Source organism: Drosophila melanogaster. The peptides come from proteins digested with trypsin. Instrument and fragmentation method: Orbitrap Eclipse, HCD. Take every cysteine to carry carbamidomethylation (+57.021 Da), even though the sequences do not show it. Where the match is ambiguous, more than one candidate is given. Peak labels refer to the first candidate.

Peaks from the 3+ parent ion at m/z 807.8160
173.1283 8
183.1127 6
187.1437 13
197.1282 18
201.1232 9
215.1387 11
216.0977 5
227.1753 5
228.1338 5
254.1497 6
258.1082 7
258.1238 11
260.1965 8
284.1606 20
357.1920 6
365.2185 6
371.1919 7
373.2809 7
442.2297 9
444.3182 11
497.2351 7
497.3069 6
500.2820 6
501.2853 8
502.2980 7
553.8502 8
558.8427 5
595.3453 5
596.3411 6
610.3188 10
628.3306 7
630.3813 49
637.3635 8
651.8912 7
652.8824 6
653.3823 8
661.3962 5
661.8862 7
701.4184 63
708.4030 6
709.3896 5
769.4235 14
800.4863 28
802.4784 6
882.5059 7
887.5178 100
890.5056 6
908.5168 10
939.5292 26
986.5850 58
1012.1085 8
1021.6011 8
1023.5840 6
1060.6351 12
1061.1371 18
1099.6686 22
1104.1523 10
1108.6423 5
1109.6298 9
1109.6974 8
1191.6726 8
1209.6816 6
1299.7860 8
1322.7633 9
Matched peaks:
173.1283 → int LS-CO
183.1127 → int LS-H2O
187.1437 → y3²⁺
197.1282 → b2-H2O
201.1232 → int LS
215.1387 → b2
216.0977 → int NT
227.1753 → int IL
228.1338 → int VAG
258.1082 → int AGE
260.1965 → y2
284.1606 → b3-H2O
371.1919 → int GEAL
373.2809 → y3
444.3182 → y4
595.3453 → b6
596.3411 → b12-H2O²⁺
630.3813 → y6
637.3635 → int PPVNTK
652.8824 → b13-H2O²⁺
653.3823 → b13-H2O²⁺ iso1
661.8862 → b13²⁺
701.4184 → y7
709.3896 → b7
800.4863 → y8
802.4784 → b16-H2O²⁺
887.5178 → y9
986.5850 → y10
1012.1085 → y20²⁺
1060.6351 → y21²⁺
1061.1371 → y21²⁺ iso1
1099.6686 → y11
1104.1523 → y22²⁺
1191.6726 → b12-H2O
1209.6816 → b12
1299.7860 → y13
1322.7633 → b13
Potential peptides:
1. LTSPPVNTKALSILVSVAGEALIK | 99%
Modified residues: none
Chemical formula: C110H193N27O33
Monoisotopic mass: 2420.4254 Da
Bonds covered: 16 of 23
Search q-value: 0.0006
Protein: Lethal (3) 80Fj, isoform A (l(3)80Fj, Q7PLL6)
Location: 2044-2067
Protein's organism: Drosophila melanogaster
Residues the ladder does not order: L1-T2, P5-V6, T8-L11, G19-E20, I23-K24